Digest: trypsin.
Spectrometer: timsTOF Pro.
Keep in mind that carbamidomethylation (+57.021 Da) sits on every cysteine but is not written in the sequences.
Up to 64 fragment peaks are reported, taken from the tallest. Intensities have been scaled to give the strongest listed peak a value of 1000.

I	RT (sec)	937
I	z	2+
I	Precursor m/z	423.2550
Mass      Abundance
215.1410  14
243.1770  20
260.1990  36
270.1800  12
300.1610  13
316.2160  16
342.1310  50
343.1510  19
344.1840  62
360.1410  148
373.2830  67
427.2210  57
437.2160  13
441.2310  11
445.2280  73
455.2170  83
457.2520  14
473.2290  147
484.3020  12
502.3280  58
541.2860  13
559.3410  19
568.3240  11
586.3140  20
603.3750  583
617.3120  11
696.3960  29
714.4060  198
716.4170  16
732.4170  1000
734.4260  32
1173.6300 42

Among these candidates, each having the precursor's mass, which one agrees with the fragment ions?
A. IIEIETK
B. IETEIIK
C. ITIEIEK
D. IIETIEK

B, IETEIIK. b and y ions matched: 1 for A, 8 for B, 2 for C and 1 for D.

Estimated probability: 98%
Fragment annotation:
y2	260.1990
y3	373.2830
y4	502.3280
y5	603.3750
y6	732.4170
b3	344.1840
b4	473.2290
b5	586.3140
y6-H2O	714.4060
b4-H2O	455.2170
a2	215.1410
int ETE-H2O	342.1310
int ETE	360.1410